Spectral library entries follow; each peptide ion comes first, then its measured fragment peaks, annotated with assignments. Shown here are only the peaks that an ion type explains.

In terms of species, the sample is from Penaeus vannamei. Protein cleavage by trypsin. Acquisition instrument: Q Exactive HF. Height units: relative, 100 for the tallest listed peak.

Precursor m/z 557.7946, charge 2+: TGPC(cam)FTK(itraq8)
133.043	17	imm. C(cam)
305.208	34	intact tag
315.110	18	internal GPC(cam)
451.312	81	y1
478.758	37	y5++
552.358	100	y2
699.426	83	y3
859.459	33	y4
Est. probability: 99%

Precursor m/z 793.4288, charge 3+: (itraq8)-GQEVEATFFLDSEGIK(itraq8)
305.210	15	intact tag
451.316	100	y1
564.400	19	y2
619.332	25	b3
621.422	54	y3
718.401	30	b4
837.499	19	y5
847.445	28	b5
918.484	25	b6
952.524	25	y6
1001.520	52	b7-H2O
1019.529	25	b7
1148.583	13	b8-H2O
1166.600	22	b8
1313.659	13	b9
Est. probability: 99%

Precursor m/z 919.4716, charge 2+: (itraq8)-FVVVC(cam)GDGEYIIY
102.055	6	imm. E
133.043	5	imm. C(cam)
136.076	100	imm. Y
182.081	5	y1
187.071	12	internal GE
199.180	10	internal II-CO
227.176	5	internal II
277.155	5	y2-H2O
295.165	15	y2
305.211	6	intact tag
333.086	10	internal C(cam)GD
390.108	7	internal C(cam)GDG
452.279	25	b1
551.349	34	b2
650.416	47	b3
749.486	48	b4
909.518	14	b5
966.534	4	b6
1081.564	14	b7
1138.589	9	b8
1239.628	4	a9
1267.628	52	b9
1430.694	15	b10
Est. probability: 99%